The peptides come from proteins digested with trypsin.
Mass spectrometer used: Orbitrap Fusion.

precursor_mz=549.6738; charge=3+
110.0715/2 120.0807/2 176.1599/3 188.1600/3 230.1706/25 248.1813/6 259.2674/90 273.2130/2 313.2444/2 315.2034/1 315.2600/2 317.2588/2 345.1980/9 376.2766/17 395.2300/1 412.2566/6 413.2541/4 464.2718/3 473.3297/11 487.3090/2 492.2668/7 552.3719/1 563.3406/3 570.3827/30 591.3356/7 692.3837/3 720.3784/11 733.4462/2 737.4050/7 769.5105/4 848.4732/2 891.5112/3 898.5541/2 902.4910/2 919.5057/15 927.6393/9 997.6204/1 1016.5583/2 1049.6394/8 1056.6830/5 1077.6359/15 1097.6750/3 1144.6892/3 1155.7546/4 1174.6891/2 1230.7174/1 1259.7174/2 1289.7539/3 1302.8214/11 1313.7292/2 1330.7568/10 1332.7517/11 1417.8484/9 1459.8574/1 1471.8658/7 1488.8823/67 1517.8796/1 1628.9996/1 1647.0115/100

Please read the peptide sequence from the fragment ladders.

The precursor ion at m/z 549.6738 carries charge 3+, so its neutral mass is 1646.000 Da.

y ions, from the C-terminus, starting at water plus a proton (19.018):
y1 376.2766: +357.2588 = K(+229.16)
y2 473.3297: +97.0531 = P
y3 570.3827: +97.0530 = P
y4 927.6393: +357.2566 = K(+229.16)
y5 1056.6830: +129.0437 = E
y6 1155.7546: +99.0716 = V
y7 1302.8214: +147.0668 = F
From the last y ion to the whole peptide (MH+): 344.19 = perhaps D, after taking off the terminal +229.16

The b series goes from the N-terminus, and its starting value is a proton (1.007):
b1 345.1980: +344.1907 = perhaps D, after taking off the terminal +229.16
b2 492.2668: +147.0688 = F
b3 591.3356: +99.0688 = V
b4 720.3784: +129.0428 = E
b5 1077.6359: +357.2575 = K(+229.16)
b6 1174.6891: +97.0532 = P
Step from the final b ion to the whole peptide (MH+ - H2O): 454.31 = tentatively K(+229.16) + P, order unknown

Together the steps give <344.1907>FVEK(+229.16)PPK(+229.16), with each open stretch written as its mass.

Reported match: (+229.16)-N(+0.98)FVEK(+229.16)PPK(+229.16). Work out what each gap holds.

344.1907 Da is (+229.16)-N(+0.98), whose residues add up to 344.190.
The whole peptide comes to 1646.001 Da, against 1646.000 measured.

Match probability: 99%
Identified fragments: parent 1647.0115, y3 570.3827, tag ion 230.1706, y1 376.2766, b5 1077.6359, b4 720.3784, y2 473.3297, y7 1302.8214, b1 345.1980, y4 927.6393, a5 1049.6394, b2 492.2668, b3 591.3356, y5 1056.6830, y6 1155.7546, a2 464.2718, a3 563.3406, a4 692.3837, b6 1174.6891, int FVEK(+229.16) 733.4462, imm. F 120.0807, y3-H2O 552.3719